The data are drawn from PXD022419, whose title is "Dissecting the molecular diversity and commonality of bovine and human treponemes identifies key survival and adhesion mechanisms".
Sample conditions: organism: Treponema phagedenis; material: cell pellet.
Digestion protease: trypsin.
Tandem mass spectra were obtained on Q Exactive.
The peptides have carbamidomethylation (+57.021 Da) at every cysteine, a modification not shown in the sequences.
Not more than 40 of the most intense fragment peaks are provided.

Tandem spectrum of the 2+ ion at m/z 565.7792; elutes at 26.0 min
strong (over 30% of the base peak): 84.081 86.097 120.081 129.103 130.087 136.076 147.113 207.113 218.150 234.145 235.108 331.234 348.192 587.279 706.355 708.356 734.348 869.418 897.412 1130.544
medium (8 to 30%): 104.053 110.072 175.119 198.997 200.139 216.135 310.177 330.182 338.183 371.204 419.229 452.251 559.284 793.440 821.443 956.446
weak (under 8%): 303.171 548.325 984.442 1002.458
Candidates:
  RVN(+0.98)SEFYSK: fairly confident, 90%
Mods: deamidation on N3
Formula: C50H75N13O17
Share of listed intensity explained: 58%
Precursor neutral mass: 1129.544 Da
Stretches of unproven order: R1-N3, S4-E5
Explained peaks: {"147.113": "y1 +K", "234.145": "y2 +S", "371.204": "b3 +RVN(+0.98)", "587.279": "b5 +SE", "734.348": "b6 +F", "897.412": "b7 +Y", "984.442": "b8 +S", "129.103": "y1-H2O", "130.087": "y1-NH3", "216.135": "y2-H2O", "956.446": "y8-H2O", "559.284": "a5", "706.355": "a6", "869.418": "a7", "1130.544": "precursor", "84.081": "K-NH3 immonium", "120.081": "F immonium", "136.076": "Y immonium"}